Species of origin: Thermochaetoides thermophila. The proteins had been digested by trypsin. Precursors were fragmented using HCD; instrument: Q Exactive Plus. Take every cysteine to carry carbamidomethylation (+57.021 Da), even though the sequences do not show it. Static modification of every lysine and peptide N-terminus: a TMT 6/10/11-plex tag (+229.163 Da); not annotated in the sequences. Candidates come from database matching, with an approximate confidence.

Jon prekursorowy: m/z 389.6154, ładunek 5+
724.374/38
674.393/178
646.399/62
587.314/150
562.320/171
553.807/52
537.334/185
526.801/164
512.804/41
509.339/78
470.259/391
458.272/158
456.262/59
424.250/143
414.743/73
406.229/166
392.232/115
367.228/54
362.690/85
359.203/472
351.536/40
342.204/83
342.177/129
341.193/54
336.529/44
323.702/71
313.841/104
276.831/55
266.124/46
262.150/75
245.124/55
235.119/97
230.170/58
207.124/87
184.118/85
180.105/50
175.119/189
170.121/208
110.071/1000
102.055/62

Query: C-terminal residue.
R, arginine.

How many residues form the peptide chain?
It contains 15 residues.

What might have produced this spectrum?
  HGLHHQLAPHEVPSR (confident)

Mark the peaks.
175.12 y1
262.15 y2
359.20 y3
180.11 y3++
458.27 y4
587.31 y5
724.37 y6
362.69 y6++
367.23 b1
184.12 b1++
424.25 b2
537.33 b3
674.39 b4
406.23 b5++
470.26 b6++
313.84 b6+++
526.80 b7++
351.54 b7+++
562.32 b8++
245.12 y2-NH3
341.19 y3-H2O
342.18 y3-NH3
553.81 b8-NH3++
509.34 a3
646.40 a4
207.12 PH-CO internal
235.12 PH internal
266.12 HQ internal
102.06 imm(E)
110.07 imm(H)
230.17 intact tag

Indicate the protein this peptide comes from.
S-methyl-5'-thioadenosine phosphorylase (CTHT_0044080, G0S904, Chaetomium thermophilum), residues 64 to 78.

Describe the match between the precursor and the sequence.
-1.8 ppm, based on a calculated m/z of 389.6161.